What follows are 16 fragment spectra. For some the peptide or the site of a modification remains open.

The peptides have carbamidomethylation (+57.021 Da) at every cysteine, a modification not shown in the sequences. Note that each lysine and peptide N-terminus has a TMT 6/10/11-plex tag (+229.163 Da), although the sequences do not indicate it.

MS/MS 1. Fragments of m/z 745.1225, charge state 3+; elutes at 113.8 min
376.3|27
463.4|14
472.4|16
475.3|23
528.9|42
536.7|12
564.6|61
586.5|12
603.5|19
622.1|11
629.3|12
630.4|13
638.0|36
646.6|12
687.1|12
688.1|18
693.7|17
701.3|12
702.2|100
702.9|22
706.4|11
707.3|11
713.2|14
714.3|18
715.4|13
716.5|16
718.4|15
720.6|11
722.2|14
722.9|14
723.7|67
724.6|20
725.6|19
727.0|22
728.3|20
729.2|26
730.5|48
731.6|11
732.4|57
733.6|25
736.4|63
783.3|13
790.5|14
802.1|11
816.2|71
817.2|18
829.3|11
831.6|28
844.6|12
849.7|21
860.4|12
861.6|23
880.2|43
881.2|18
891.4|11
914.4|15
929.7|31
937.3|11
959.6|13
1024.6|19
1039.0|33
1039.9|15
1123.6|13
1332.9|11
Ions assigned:
  376.3 y1 +K
  475.3 y2 +V
  603.5 y3 +Q
  732.4 y4 +E
  831.6 y5 +V
  959.6 y6 +Q
  472.4 b4++
  528.9 b5++ +L
  564.6 b6++ +A
  638.0 b7++ +F
  702.2 b8++ +Q
  816.2 b10++ +VE
  880.2 b11++ +Q
  929.7 b12++ +V
  733.6 y4 M+1
Peptide: VKEQLAFQVEQVK
Chance of being right: 99%

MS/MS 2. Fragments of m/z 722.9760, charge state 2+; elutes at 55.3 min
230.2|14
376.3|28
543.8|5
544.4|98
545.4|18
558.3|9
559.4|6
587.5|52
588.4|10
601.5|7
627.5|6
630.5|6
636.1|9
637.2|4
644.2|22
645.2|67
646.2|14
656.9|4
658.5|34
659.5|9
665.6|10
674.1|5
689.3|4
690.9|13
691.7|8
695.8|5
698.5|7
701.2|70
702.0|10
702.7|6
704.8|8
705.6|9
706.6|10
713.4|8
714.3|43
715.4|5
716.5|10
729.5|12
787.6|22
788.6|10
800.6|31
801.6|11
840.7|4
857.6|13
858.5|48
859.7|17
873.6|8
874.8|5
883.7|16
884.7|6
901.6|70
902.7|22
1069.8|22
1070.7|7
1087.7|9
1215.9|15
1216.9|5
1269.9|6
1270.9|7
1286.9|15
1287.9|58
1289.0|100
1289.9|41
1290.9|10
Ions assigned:
  376.3 y1 +K
  544.4 y3 +PA
  645.2 y4 +T
  716.5 y5 +A
  787.6 y6 +A
  858.5 y7 +A
  587.5 b1 +K
  658.5 b2 +A
  729.5 b3 +A
  800.6 b4 +A
  901.6 b5 +T
  1069.8 b7 +PA
  627.5 y4-H2O
  698.5 y5-H2O
  840.7 y7-H2O
  883.7 b5-H2O
  630.5 a2
  873.6 a5
  714.3 precursor-H2O++
  545.4 y3 M+1
  588.4 b1 M+1
  646.2 y4 M+1
  659.5 b2 M+1
  788.6 y6 M+1
  801.6 b4 M+1
  859.7 y7 M+1
  902.7 b5 M+1
  1070.7 b7 M+1
Peptide: KAAATPAK
Chance of being right: 99%

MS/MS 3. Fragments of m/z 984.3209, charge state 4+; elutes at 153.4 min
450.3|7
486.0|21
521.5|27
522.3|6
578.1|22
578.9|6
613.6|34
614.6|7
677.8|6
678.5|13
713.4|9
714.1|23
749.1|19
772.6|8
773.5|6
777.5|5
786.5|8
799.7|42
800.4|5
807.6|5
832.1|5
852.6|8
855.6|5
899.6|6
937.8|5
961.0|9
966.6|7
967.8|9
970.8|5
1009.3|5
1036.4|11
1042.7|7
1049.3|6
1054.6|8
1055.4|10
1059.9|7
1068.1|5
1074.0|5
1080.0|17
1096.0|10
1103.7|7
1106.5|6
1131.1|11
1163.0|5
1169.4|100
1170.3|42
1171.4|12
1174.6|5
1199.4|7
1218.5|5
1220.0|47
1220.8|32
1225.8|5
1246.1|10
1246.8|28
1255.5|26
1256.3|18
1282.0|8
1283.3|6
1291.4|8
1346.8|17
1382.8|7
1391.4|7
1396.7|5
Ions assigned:
  1169.4 y16++
  1220.0 y17++ +T
  1255.5 y18++ +A
  786.5 b6
  899.6 b7 +I
  970.8 b8 +A
  486.0 b8++
  521.5 b9++ +A
  578.1 b10++ +L
  613.6 b11++ +A
  749.1 b14++ +EAA
  799.7 b15++ +T
Peptide: TISALAIAALAEAATPYGIESFDSVLKPLWK
Chance of being right: 90%

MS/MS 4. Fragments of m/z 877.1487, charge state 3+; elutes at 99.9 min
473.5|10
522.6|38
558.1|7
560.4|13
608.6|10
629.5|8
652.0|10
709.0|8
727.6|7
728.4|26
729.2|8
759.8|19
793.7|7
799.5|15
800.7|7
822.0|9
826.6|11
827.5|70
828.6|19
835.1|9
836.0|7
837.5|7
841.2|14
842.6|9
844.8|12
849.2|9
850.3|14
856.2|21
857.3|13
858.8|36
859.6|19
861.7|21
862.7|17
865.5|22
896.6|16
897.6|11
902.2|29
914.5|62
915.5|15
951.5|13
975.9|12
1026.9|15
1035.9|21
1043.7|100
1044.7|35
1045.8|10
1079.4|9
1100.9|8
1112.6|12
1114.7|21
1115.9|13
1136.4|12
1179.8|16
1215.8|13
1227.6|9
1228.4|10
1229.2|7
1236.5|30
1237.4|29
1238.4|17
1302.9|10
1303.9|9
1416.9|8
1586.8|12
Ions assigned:
  629.5 y3 +KPR
  799.5 y5 +GL
  1043.7 y7 +PF
  522.6 y7++
  1114.7 y8 +A
  558.1 y8++
  1215.8 y9 +T
  608.6 y9++
  1302.9 y10 +S
  652.0 y10++
  1416.9 y11 +N
  709.0 y11++
  759.8 y12++ +T
  858.8 y14++ +PT
  902.2 y15++ +S
  951.5 y16++ +V
  1035.9 y18++ +PA
  1079.4 y19++ +S
  1136.4 y20++ +N
  560.4 b3 +ENS
  728.4 b5 +PA
  827.5 b6 +V
  914.5 b7 +S
  1112.6 b9 +PT
  1586.8 b14
  793.7 b14++
  842.6 b15++ +P
  1179.8 b19++
  1228.4 b20++ +P
  896.6 b7-H2O
  800.7 y5 M+1
  828.6 b6 M+1
  897.6 b7-H2O M+1
  915.5 b7 M+1
  1044.7 y7 M+1
  1115.9 y8 M+1
  1303.9 y10 M+1
Peptide: ENSPAVSPTTNSTAPFGLKPR
Chance of being right: 99%

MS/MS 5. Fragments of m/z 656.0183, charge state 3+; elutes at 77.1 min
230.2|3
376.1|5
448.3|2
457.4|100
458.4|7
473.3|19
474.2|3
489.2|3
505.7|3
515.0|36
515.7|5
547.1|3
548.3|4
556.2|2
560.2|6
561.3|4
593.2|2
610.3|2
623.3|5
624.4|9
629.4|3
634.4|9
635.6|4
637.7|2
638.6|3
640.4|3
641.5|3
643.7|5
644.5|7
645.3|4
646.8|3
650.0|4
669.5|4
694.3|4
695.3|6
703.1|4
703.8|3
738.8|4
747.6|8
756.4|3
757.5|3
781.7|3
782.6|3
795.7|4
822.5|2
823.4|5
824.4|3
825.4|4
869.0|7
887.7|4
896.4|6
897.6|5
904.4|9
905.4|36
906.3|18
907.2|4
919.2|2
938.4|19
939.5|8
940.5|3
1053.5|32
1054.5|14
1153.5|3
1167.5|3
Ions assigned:
  473.3 y2 +PK
  629.4 y3 +R
  457.4 y7++
  515.0 y8++ +D
  825.4 y14++
  548.3 b4
  695.3 b5 +F
  823.4 b6 +Q
  938.4 b7 +D
  1053.5 b8 +D
  1167.5 b10 +GG
  474.2 y2 M+1
  824.4 b6 M+1
  939.5 b7 M+1
  1054.5 b8 M+1
Peptide: SSSGFQDDGGLGRPK
Chance of being right: 99%

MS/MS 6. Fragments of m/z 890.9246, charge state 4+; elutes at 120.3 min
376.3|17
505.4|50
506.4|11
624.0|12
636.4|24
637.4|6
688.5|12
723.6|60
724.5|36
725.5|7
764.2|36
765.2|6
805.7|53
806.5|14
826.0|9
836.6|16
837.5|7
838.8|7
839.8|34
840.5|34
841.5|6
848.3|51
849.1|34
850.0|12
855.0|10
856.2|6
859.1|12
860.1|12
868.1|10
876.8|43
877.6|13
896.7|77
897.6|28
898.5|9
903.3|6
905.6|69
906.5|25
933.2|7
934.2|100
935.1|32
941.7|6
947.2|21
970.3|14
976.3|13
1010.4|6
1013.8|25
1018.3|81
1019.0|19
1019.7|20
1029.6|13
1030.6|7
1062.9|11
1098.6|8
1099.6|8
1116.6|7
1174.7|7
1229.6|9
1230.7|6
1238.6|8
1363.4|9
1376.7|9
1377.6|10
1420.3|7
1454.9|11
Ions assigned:
  376.3 y1 +K
  505.4 y2 +E
  636.4 y3 +M
  723.6 y4 +S
  836.6 y5 +L
  764.2 y11++
  848.3 y13++ +PA
  876.8 y14++ +G
  933.2 y15++ +I
  624.0 b9++
  688.5 b10++ +E
  805.7 b12++ +AY
  905.6 b14++ +SI
  934.2 b15++ +G
  1018.3 b17++ +PA
  1363.4 b23++
  896.7 b14-H2O++
  506.4 y2 M+1
  637.4 y3 M+1
  724.5 y4 M+1
  837.5 y5 M+1
Peptide: NSMHVDM[+15.9949]ADEAYSIGPAPSQQSYLSMEK
Chance of being right: 50%
Not ruled out: NSM[+15.9949]HVDMADEAYSIGPAPSQQSYLSMEK (prob. 40%)

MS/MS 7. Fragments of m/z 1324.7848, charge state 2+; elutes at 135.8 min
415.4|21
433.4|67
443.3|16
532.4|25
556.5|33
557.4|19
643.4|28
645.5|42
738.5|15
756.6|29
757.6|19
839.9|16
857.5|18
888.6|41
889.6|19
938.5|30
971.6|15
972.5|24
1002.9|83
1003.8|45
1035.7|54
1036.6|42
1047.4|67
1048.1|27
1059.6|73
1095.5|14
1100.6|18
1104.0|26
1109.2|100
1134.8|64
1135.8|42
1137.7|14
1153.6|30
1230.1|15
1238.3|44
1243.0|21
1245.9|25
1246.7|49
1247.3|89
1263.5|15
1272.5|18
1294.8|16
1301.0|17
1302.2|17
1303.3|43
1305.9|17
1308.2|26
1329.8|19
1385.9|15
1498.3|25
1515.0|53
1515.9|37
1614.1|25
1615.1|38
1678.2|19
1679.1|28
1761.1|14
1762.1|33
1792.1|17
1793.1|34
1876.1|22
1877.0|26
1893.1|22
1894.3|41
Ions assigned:
  433.4 y2 +GK
  532.4 y3 +V
  645.5 y4 +L
  888.6 y6 +NE
  1035.7 y7 +F
  1134.8 y8 +V
  1678.2 y11 +KGE
  839.9 y11++
  1792.1 y12 +N
  1893.1 y13 +T
  1047.4 y15++ +SL
  1104.0 y16++ +L
  1153.6 y17++ +V
  443.3 b2 +NV
  556.5 b3 +L
  643.4 b4 +S
  756.6 b5 +L
  857.5 b6 +T
  971.6 b7 +N
  1385.9 b9 +KG
  1515.0 b10 +E
  1614.1 b11 +V
  1761.1 b12 +F
  1245.9 y9-H2O
  1876.1 y13-NH3
  738.5 b5-H2O
  415.4 a2 or y2-H2O
  889.6 y6 M+1
  1036.6 y7 M+1
  1135.8 y8 M+1
  1515.9 b10 M+1
  1877.0 y13-NH3 M+1
Peptide: NVLSLTNKGEVFNELVGK
Chance of being right: 99%

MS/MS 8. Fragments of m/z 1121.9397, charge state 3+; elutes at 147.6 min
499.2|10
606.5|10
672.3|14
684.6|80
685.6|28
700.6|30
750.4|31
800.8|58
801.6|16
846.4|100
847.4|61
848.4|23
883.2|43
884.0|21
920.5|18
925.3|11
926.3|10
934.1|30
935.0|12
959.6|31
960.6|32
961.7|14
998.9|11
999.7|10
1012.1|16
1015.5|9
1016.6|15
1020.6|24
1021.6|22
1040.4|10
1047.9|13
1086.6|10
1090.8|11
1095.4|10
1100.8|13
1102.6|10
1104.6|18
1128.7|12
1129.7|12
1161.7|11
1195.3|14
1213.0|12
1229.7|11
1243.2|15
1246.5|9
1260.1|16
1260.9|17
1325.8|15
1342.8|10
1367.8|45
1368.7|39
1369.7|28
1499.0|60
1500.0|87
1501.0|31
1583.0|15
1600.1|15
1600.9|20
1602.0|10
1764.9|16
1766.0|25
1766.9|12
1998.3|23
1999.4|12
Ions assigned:
  846.4 y7
  959.6 y8 +L
  1367.8 y12
  684.6 y12++
  1764.9 y16
  883.2 y16++
  672.3 b4
  1015.5 b7 +TLE
  1128.7 b8 +L
  1229.7 b9 +T
  700.6 b11++ +LG
  1499.0 b12 +V
  750.4 b12++
  1600.1 b13 +T
  800.8 b13++
  1047.9 b18++
  1260.1 b22++
  1100.8 a8
  1342.8 b10 or b24-H2O++
  847.4 y7 M+1
  1368.7 y12 M+1
Peptide: LLTDTLELTLGVTPEGNPPTLLPSQETER
Chance of being right: 90%

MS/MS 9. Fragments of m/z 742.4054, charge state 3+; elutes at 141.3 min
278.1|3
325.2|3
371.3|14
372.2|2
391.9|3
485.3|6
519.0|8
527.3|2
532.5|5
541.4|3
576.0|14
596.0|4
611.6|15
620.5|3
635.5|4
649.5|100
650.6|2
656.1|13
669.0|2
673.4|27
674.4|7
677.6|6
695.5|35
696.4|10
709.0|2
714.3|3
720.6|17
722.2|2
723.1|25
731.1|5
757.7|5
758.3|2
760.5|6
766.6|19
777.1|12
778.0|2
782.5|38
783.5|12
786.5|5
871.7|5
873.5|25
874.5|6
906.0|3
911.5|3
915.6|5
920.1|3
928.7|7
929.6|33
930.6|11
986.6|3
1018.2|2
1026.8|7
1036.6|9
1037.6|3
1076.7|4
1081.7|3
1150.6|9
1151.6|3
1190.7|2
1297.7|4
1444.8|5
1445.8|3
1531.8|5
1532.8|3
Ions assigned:
  519.0 y5
  576.0 y6 +G
  673.4 y7 +P
  786.5 y8 +L
  915.6 y9 +E
  986.6 y10 +A
  766.6 b4
  1081.7 b7 +TTL
  656.1 b10++ +SAA
  720.6 b11++ +E
  777.1 b12++ +L
  1150.6 b8-H2O
  611.6 b9-H2O++
  674.4 y7 M+1
  1151.6 b8-H2O M+1
Peptide: FLEFTTLSAAELPGSSAVR
Chance of being right: 90%

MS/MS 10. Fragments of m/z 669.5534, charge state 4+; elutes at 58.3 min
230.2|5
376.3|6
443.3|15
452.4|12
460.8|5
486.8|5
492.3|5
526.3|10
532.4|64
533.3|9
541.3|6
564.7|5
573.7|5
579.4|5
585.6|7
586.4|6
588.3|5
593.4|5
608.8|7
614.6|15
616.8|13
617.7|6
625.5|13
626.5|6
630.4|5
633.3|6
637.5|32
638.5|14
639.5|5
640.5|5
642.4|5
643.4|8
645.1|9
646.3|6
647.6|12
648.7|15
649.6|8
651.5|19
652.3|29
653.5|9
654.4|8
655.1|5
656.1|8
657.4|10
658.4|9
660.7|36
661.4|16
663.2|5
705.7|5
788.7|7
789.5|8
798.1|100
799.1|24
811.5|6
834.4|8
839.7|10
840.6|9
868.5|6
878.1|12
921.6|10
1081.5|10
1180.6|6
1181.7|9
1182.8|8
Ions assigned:
  376.3 y1 +K
  798.1 y12++
  532.4 y12+++
  878.1 y13++ +C
  660.7 b4
  834.4 b6 +SS
  1081.5 b8 +SC
  633.3 b10++ +PS
  642.4 b4-H2O
  921.6 b7 or y14++
Peptide: TISESSSCPSCGQTCHM[+15.9949]SGK
Chance of being right: 90%

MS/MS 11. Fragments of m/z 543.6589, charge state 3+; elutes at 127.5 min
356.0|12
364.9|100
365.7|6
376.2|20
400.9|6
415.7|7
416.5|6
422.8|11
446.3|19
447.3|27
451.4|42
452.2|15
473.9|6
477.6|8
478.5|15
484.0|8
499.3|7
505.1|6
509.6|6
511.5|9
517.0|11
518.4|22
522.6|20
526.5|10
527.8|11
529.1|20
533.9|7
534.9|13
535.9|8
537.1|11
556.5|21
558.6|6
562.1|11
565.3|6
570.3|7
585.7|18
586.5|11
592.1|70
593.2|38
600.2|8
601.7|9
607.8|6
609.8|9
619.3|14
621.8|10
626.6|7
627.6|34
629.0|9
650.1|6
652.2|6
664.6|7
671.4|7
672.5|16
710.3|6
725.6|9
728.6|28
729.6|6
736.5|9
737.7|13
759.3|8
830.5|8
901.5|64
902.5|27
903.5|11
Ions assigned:
  376.2 y1 +K
  447.3 y2 +A
  518.4 y3 +A
  728.6 y5 +PI
  364.9 y5++
  830.5 b5
  901.5 b6 +A
  451.4 b6++
  556.5 b8++ +PI
  592.1 b9++ +A
  627.6 b10++ +A
  729.6 y5 M+1
  902.5 b6 M+1
Peptide: VMPCLAPIAAK
Chance of being right: 99%

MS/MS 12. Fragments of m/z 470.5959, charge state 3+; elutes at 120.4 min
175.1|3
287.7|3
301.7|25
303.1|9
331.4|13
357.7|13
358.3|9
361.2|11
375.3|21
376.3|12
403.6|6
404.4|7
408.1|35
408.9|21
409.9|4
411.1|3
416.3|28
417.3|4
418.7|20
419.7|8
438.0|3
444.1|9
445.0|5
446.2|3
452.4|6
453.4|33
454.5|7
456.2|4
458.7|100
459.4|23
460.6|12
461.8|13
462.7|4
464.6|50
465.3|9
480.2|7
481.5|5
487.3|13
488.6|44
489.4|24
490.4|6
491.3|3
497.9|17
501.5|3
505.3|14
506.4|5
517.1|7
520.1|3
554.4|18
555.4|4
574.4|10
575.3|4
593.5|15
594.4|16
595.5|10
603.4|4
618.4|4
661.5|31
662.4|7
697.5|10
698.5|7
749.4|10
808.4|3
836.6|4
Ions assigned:
  175.1 y1 +R
  303.1 y2 +Q
  416.3 y3 +L
  487.3 y4 +A
  287.7 y5++ +S
  661.5 y6 +S
  331.4 y6++
  808.4 y7 +F
  453.4 y8++ +P
  358.3 b1 +Q
  505.3 b2 +F
  749.4 b4 +PF
  836.6 b5 +S
  418.7 b5++
  497.9 b7++ +SA
  554.4 b8++ +L
  618.4 b9++ +Q
  574.4 y5 or a3
  464.6 precursor-H2O+++
  417.3 y3 M+1
  506.4 b2 M+1
  662.4 y6 M+1
Peptide: QFPFSSALQR
Chance of being right: 99%

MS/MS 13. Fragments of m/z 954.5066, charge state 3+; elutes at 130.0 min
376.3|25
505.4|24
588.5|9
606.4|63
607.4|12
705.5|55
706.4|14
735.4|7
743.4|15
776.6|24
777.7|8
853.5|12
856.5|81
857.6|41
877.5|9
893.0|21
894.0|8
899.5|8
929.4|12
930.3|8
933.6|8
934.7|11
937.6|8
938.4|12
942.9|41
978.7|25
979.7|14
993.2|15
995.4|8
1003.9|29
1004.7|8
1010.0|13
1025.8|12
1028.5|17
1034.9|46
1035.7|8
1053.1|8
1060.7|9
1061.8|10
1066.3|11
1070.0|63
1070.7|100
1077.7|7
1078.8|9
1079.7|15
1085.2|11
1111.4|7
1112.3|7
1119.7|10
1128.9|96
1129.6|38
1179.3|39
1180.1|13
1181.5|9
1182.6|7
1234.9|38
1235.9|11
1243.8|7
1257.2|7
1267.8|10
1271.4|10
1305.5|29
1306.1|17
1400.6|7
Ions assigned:
  376.3 y1 +K
  505.4 y2 +E
  606.4 y3 +T
  705.5 y4 +V
  776.6 y5 +A
  877.5 y6 +T
  978.7 y7 +T
  1077.7 y8 +V
  1003.9 y17++
  1181.5 y20++ +ELL
  743.4 b5
  856.5 b6 +L
  893.0 b15++
  942.9 b16++ +V
  993.2 b17++ +T
  1128.9 b20++ +TAV
  1179.3 b21++ +T
  1243.8 b22++ +E
  588.5 y3-H2O
  933.6 b16-H2O++
  1034.9 b18-H2O++
  1070.0 b19-H2O++
  1119.7 b20-H2O++
  1234.9 b22-H2O++
  607.4 y3 M+1
  706.4 y4 M+1
  777.7 y5 M+1
  857.6 b6 M+1
  979.7 y7 M+1
Peptide: SSPELLPSGVTDENEVTTAVTEK
Chance of being right: 99%

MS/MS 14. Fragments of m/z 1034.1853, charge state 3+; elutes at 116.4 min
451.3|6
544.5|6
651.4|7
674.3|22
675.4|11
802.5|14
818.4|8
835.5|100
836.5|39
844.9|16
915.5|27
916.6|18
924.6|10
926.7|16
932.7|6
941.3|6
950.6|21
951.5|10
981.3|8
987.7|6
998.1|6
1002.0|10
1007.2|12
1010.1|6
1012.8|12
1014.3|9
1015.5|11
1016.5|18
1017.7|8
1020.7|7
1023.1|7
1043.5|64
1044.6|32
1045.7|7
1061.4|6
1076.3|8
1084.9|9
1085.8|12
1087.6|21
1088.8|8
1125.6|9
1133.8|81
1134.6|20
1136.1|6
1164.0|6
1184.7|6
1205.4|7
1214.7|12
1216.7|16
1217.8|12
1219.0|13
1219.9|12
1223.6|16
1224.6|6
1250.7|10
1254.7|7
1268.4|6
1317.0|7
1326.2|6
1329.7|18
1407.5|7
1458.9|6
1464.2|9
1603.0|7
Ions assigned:
  451.3 y3 +YLR
  651.4 y5 +SI
  835.5 y7 +PS
  950.6 y8 +D
  1087.6 y9 +H
  544.5 y9++
  1216.7 y10 +E
  1329.7 y11 +L
  844.9 y16++
  674.3 b4
  802.5 b5 +Q
  915.5 b6 +L
  1043.5 b7 +Q
  1254.7 b9 +PN
  1076.3 b19++
  1133.8 b20++ +D
  1407.5 b25++
  1464.2 b26++ +L
  818.4 y7-NH3
  1020.7 y20-H2O++
  675.4 b4 M+1
  836.5 y7 M+1
  916.6 b6 M+1
  951.5 y8 M+1
  1044.6 b7 M+1
  1217.8 y10 M+1
Peptide: SIEDQLQPNSASGSGALEHDPSSIYLR
Chance of being right: 99%

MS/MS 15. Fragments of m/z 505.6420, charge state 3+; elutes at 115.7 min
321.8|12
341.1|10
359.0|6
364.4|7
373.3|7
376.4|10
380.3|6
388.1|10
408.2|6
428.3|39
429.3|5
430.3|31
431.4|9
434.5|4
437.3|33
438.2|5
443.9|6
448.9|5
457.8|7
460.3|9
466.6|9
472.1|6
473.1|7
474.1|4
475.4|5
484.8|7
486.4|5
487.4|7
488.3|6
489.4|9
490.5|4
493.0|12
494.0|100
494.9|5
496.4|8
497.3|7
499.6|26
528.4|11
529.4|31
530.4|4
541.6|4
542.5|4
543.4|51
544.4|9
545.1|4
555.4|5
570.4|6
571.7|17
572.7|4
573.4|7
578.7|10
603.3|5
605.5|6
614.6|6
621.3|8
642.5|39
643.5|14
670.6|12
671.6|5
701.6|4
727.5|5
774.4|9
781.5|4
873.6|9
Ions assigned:
  373.3 y3 +VVR
  529.4 y5 +VG
  642.5 y6 +I
  321.8 y6++
  774.4 b5
  873.6 b6 +V
  437.3 b6++
  494.0 b7++ +I
  571.7 b9++ +VG
  621.3 b10++ +V
  428.3 b6-H2O++
  430.3 y4 or b2
  543.4 y10++ or b8++
  499.6 precursor-H2O+++
  530.4 y5 M+1
  643.5 y6 M+1
Peptide: LSENTVIVGVVR
Chance of being right: 90%

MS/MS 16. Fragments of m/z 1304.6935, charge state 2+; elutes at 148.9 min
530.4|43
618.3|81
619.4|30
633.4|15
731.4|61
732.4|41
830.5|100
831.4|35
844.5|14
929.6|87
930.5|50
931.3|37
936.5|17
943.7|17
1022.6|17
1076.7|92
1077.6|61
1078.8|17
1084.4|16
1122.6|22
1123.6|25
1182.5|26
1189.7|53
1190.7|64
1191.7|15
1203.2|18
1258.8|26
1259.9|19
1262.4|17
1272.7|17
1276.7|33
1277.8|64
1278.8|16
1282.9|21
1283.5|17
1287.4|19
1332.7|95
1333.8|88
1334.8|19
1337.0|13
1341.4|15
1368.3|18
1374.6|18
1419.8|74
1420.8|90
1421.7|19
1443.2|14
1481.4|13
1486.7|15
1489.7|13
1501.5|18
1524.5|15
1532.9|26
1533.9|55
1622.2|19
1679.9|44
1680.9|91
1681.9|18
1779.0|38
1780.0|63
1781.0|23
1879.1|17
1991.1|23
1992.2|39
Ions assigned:
  530.4 y4
  1122.6 y9
  1332.7 y11 +PL
  1419.8 y12 +S
  1532.9 y13 +L
  1679.9 y14 +F
  1779.0 y15 +V
  1991.1 y17 +LV
  618.3 b4
  731.4 b5 +L
  830.5 b6 +V
  929.6 b7 +V
  1076.7 b8 +F
  1189.7 b9 +L
  1276.7 b10 +S
  1258.8 b10-H2O
  619.4 b4 M+1
  831.4 b6 M+1
  930.5 b7 M+1
  1077.6 b8 M+1
  1259.9 b10-H2O M+1
  1333.8 y11 M+1
Peptide: SDADLVVFLSPLTTFQDQLNR
Chance of being right: 90%

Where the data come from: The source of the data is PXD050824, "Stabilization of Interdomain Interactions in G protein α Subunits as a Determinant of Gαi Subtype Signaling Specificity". The biological material was derived from Homo sapiens. The peptides come from proteins digested with trypsin. Peptides were fragmented with CID and the spectra were recorded on Orbitrap Fusion. Fragment m/z values are accurate only to about 0.5.